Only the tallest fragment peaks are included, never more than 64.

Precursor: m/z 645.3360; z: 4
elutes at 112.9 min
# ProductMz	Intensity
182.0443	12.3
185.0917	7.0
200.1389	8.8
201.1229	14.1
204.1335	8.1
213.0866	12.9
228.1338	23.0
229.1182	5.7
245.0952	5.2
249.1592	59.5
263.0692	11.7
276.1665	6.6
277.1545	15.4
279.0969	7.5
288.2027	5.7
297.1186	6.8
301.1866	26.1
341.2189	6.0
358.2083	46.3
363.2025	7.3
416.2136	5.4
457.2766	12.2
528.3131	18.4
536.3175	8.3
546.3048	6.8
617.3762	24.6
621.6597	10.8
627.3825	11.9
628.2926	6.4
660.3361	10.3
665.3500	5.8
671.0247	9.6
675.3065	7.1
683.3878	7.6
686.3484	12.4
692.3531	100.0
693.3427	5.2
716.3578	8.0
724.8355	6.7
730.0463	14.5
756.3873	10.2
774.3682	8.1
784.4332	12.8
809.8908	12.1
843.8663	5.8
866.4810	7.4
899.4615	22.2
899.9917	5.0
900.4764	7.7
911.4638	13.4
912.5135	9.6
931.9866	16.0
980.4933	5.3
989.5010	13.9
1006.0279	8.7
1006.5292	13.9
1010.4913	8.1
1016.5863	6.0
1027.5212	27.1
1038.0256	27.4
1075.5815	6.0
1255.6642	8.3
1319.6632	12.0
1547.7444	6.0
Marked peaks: int PD-CO at 185.0917; a3 at 200.1389; int EV-CO at 201.1229; y2 at 204.1335; int PD at 213.0866; b3 at 228.1338; int EV at 229.1182; int PM(ox) at 245.0952; int LY-CO at 249.1592; int LY at 277.1545; y3 at 301.1866; y4 at 358.2083; int TGKE at 416.2136; y5 at 457.2766; y6 at 528.3131; y18+++ at 621.6597; y7 at 627.3825; int PDTGKE at 628.2926; y13++ at 660.3361; y20+++ at 692.3531; b7 at 716.3578; y21+++ at 730.0463; y18-CH4SO++ at 899.9917; y10 at 912.5135; y18++ at 931.9866; y19-H2O++ at 980.4933; y19++ at 989.5010; y20-CH4SO++ at 1006.0279; y20-CH4SO++ M+1 at 1006.5292; y20++ at 1038.0256; y11 at 1075.5815; y13-CH4SO at 1255.6642; y13 at 1319.6632
Match: GGLYIPDTGKEKPM(ox)YGEVVAVGPGK - very strong, 99%
Modified residues: oxidation on M14 | Chemical formula: C116H184N28O36S | Mass error: +0.0 ppm | Intensity explained: 65% | Protein: Co-chaperonin GroES (groES, Q8KF03) | Location: 23-47 | Taxon: Chlorobaculum tepidum | Residues whose order the peaks leave open: G1-L3, T8-K12, P13-M14, G16-V18, G24-K25

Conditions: Derived from Chlorobaculum tepidum TLS. Experimental condition: material: whole cell lysate; time: 20 hours post incubation. Digestion of the proteins employed trypsin. Precursors were fragmented using HCD.